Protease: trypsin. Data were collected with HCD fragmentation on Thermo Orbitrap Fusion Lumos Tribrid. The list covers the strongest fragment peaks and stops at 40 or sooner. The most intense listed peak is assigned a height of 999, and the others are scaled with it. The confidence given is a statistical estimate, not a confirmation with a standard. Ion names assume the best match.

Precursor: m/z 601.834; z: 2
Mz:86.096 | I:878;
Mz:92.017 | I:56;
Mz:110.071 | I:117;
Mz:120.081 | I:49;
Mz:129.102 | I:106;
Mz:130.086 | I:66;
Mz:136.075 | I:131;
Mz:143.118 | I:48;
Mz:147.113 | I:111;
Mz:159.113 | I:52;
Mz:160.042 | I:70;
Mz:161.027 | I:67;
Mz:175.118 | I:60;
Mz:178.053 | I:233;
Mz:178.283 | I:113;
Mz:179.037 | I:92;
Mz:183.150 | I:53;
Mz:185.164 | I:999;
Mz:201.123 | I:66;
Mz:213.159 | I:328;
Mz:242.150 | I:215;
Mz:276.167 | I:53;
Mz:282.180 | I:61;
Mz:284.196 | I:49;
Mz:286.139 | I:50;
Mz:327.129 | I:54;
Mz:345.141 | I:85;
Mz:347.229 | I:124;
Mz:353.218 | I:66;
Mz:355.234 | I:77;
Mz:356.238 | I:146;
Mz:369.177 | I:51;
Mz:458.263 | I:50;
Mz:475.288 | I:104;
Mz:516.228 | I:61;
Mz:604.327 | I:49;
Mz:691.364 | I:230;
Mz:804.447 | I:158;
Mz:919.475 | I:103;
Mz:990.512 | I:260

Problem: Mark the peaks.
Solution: {"y1 +K": 147.113, "y3 +SL": 347.229, "y4 +Q": 475.288, "y5 +E": 604.327, "y6 +S": 691.364, "y7 +L": 804.447, "y8 +D": 919.475, "y9 +A": 990.512, "b2 +IV": 213.159, "b3 +A": 284.196, "y1-H2O": 129.102, "y1-NH3": 130.086, "y4-NH3": 458.263, "a2": 185.164, "internal LS": 201.123, "internal VAD": 286.139, "internal SEQ-H2O": 327.129, "internal SEQ": 345.141, "L/I immonium": 86.096}

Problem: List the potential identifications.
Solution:
* IVADLSEQSLK - 0.99

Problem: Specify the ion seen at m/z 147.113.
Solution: m/z 147.113, ion y1, the last residue (K), charge 1+.

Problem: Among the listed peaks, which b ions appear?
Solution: b2 and b3.